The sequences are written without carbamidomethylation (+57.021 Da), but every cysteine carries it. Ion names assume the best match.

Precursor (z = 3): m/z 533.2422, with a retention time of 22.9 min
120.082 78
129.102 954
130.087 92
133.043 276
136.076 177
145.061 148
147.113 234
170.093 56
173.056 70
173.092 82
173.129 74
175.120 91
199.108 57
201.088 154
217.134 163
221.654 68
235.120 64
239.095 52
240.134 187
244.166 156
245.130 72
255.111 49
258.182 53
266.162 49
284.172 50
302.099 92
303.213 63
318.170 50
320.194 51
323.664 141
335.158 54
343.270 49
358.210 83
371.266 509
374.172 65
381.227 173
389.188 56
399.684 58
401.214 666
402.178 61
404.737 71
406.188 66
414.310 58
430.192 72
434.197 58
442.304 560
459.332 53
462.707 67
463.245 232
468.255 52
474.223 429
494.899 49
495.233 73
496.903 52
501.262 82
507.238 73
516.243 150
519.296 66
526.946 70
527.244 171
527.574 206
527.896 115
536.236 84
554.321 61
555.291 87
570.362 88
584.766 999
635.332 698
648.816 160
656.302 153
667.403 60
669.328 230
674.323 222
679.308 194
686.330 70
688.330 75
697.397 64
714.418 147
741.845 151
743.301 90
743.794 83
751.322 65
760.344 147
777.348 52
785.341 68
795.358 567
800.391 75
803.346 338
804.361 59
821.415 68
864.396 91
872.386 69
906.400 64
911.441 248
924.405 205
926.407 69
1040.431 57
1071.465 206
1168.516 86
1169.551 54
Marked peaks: y1 +K at 147.11, y2 +R at 303.21, y3 +C at 463.25, y5 +TA at 635.33, y5++ at 318.17, y6 +C at 795.36, y7 +E at 924.41, y7++ at 462.71, y8 +F at 1071.47, y8++ at 536.24, y9 +P at 1168.52, y9++ at 584.77, y10++ +K at 648.82, y12++ +GE at 741.85, y12+++ at 494.90, b2 +N(deam)G at 173.06, b3 +E at 302.10, b4 +K at 430.19, b5 +P at 527.24, b6 +F at 674.32, b7 +E at 803.35, b7++ at 402.18, y1-H2O at 129.10, y1-NH3 at 130.09, y6-H2O at 777.35, y7-H2O at 906.40, b6-H2O at 656.30, b7-H2O at 785.34, a2 at 145.06, precursor-NH3+++ at 527.57, internal PFE at 374.17, F immonium at 120.08, C(cam) immonium at 133.04, y12+++ iso1 at 495.23
Candidate: N(deam)GEKPFECTACRK
Certainty: confident, 99%
Theoretical neutral mass: 1596.7025 Da
Intensity explained: 48%
Bonds covered: 11 of 12
Protein: Zinc finger protein 182 (ZNF182, P17025)
Taxon: Homo sapiens
Measured neutral mass: 1596.705 Da

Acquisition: The sample is from Homo sapiens. Experimental condition: strain: U2OS; treatment: hydroxyurea; time: 2 h; extract: His10-SUMO-2 conjugate purification (denaturing). The proteins had been digested by trypsin. Method used for fragmentation: HCD.